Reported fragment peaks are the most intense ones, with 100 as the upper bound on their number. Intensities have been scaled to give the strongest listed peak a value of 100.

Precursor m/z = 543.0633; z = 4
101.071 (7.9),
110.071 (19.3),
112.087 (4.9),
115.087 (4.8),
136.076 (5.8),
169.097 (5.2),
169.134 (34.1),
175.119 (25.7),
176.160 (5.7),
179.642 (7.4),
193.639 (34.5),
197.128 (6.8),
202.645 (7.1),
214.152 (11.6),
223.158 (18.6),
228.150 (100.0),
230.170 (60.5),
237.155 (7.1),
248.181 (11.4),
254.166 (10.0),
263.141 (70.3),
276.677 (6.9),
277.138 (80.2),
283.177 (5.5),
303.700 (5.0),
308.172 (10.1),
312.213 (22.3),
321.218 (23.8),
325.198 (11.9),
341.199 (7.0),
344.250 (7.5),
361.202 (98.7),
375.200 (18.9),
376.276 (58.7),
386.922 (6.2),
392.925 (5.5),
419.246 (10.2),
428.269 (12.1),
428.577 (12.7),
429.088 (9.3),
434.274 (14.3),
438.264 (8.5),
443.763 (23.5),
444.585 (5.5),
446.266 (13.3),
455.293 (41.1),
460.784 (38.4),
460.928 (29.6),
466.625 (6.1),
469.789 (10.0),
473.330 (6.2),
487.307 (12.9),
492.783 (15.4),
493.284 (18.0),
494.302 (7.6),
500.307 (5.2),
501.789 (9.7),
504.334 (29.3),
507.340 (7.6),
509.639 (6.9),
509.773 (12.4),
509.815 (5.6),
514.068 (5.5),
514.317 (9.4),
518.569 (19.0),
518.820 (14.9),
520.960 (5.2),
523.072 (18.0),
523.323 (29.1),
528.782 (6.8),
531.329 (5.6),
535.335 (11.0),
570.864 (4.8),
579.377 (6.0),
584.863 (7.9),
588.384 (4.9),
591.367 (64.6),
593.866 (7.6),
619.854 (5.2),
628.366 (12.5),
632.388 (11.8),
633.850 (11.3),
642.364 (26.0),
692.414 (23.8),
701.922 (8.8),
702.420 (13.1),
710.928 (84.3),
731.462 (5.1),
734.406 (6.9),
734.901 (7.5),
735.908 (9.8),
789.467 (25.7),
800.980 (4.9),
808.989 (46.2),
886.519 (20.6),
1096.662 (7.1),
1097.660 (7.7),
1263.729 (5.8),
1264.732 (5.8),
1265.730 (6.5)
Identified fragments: 101.071: imm Q, 112.087: imm R-17, 169.097: int(PA), 169.134: int(PV-28), 193.639: b1^2+, 197.128: int(PV), 228.150: b2-98^2+, 230.170: whole tag, 276.677: b3-98^2+, 277.138: b2^2+, 325.198: int(PAR), 375.200: b4^2+, 376.276: y1, 428.577: b9^3+, 443.763: y6^2+, 455.293: b2-98, 460.928: b10^3+, 487.307: y2-17, 493.284: b11^3+, 500.307: y7^2+, 504.334: y2, 518.569: prec-98^4+, 518.820: prec-98^4+ iso1, 528.782: b7-17^2+, 535.335: int(PARPL), 591.367: y3, 632.388: int(PARPLP), 633.850: b9-17^2+, 642.364: b9^2+, 692.414: y4, 701.922: y11-18^2+, 702.420: y11-17^2+, 710.928: y11^2+, 789.467: y5, 808.989: y13^2+, 886.519: y6, 1096.662: y8, 1097.660: y8 iso1
Best candidate: (tmt)-RS(ph)PVPARPLPPTSQK(tmt)
P(correct): 0.99
Chemical formula: C88[13C]8H164N25[15N]2O27P; Share of listed intensity explained: 57%; Measured neutral mass: 2168.224 Da; Stretches of unproven order: P3-V4, P5-R7

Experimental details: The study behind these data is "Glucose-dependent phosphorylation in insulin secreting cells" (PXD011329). Species: Rattus norvegicus. Sample details: strain: INS-1E; material: cell lysate; medium: Krebs-Ringer bicarbonate HEPES buffer; extract: TiO2 phosphopeptide-enriched; multiplexed conditions: high glucose 16.7 mM and low glucose 2.5 mM at 5, 30 and 60 min. Protease: trypsin. The instrument used was LTQ Orbitrap Elite.